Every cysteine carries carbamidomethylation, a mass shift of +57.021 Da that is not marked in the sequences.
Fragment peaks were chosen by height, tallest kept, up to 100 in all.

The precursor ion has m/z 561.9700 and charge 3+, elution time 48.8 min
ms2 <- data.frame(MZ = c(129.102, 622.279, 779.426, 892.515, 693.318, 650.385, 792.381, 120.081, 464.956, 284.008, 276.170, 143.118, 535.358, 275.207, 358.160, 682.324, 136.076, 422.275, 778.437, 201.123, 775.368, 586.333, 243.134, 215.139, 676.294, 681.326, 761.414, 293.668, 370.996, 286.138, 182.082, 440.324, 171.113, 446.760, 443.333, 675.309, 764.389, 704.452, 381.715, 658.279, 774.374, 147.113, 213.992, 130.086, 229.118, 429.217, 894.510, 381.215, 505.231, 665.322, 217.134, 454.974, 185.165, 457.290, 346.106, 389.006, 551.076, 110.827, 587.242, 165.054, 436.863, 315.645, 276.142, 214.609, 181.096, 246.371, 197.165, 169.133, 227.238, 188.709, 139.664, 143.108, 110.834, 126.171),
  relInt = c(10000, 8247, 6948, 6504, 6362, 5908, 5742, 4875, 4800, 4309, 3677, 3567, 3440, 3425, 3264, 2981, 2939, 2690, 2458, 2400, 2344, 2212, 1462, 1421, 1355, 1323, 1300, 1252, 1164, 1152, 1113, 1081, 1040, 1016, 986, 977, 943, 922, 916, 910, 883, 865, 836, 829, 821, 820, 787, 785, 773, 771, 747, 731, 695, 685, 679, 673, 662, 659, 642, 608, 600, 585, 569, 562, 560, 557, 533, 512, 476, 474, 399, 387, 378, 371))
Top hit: KSYQDAVLEDIFKK (confidence 99%)
Formula: C77H122N18O24 | Theoretical neutral mass: 1682.8879 Da | Bonds covered: 9 of 13 | Source protein: Peptidyl-prolyl cis-trans isomerase FKBP7 (FKBP7, Q9Y680) | Species: Homo sapiens | Measured neutral mass: 1682.888 Da | Order taken from the database: K1-D5
Peaks accounted for: 120.08 = imm(F); 129.10 = y1-H2O; 130.09 = y1-NH3; 136.08 = imm(Y); 143.12 = int. AV-CO; 147.11 = y1; 171.11 = int. AV; 181.10 = b3-H2O^2+; 201.12 = int. DI-CO; 215.14 = int. LE-CO; 229.12 = int. DI; 243.13 = int. LE; 275.21 = y2; 276.17 = int. FK; 286.14 = int. DAV; 358.16 = int. LED; 381.22 = y6-H2O^2+; 422.28 = y3; 446.76 = y7^2+; 505.23 = int. EDIF; 535.36 = y4; 622.28 = b5; 650.39 = y5; 665.32 = a6; 675.31 = b6-H2O; 676.29 = b6-NH3; 693.32 = b6; 761.41 = y6-H2O; 764.39 = a7; 774.37 = b7-H2O; 775.37 = b7-NH3; 779.43 = y6; 792.38 = b7; 892.52 = y7

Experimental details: Sample organism: Homo sapiens. Ion dissociation was performed by HCD.